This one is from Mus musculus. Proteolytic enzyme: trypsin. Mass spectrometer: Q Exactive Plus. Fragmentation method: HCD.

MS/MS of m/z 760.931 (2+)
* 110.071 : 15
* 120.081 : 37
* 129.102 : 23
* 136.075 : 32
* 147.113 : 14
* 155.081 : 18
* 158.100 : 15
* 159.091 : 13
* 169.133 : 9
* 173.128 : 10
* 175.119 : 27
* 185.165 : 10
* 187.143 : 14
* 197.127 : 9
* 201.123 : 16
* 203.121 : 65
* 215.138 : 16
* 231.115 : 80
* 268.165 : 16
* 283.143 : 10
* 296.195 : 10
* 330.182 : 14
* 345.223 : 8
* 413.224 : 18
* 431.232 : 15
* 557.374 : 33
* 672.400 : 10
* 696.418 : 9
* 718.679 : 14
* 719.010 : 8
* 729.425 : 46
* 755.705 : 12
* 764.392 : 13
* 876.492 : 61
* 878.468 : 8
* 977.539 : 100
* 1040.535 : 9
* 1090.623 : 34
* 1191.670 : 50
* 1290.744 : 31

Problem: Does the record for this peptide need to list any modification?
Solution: No reportable modification.

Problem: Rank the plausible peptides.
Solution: MVVTLTFGDIVAVR (high)

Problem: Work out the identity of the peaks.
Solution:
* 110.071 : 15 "unassigned"
* 120.081 : 37 "imm(F)"
* 129.102 : 23 "unassigned"
* 136.075 : 32 "unassigned"
* 147.113 : 14 "unassigned"
* 155.081 : 18 "unassigned"
* 158.100 : 15 "unassigned"
* 159.091 : 13 "unassigned"
* 169.133 : 9 "unassigned"
* 173.128 : 10 "VT-CO internal"
* 175.119 : 27 "y1"
* 185.165 : 10 "unassigned"
* 187.143 : 14 "TL-CO internal"
* 197.127 : 9 "TL-H2O internal"
* 201.123 : 16 "VT internal"
* 203.121 : 65 "a2"
* 215.138 : 16 "TL internal"
* 231.115 : 80 "b2"
* 268.165 : 16 "unassigned"
* 283.143 : 10 "unassigned"
* 296.195 : 10 "unassigned"
* 330.182 : 14 "b3"
* 345.223 : 8 "y3"
* 413.224 : 18 "b4-H2O"
* 431.232 : 15 "b4"
* 557.374 : 33 "y5"
* 672.400 : 10 "y6"
* 696.418 : 9 "unassigned"
* 718.679 : 14 "unassigned"
* 719.010 : 8 "unassigned"
* 729.425 : 46 "y7"
* 755.705 : 12 "unassigned"
* 764.392 : 13 "unassigned"
* 876.492 : 61 "y8"
* 878.468 : 8 "unassigned"
* 977.539 : 100 "y9"
* 1040.535 : 9 "unassigned"
* 1090.623 : 34 "y10"
* 1191.670 : 50 "y11"
* 1290.744 : 31 "y12"

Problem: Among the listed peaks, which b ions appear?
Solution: b2, b3 and b4.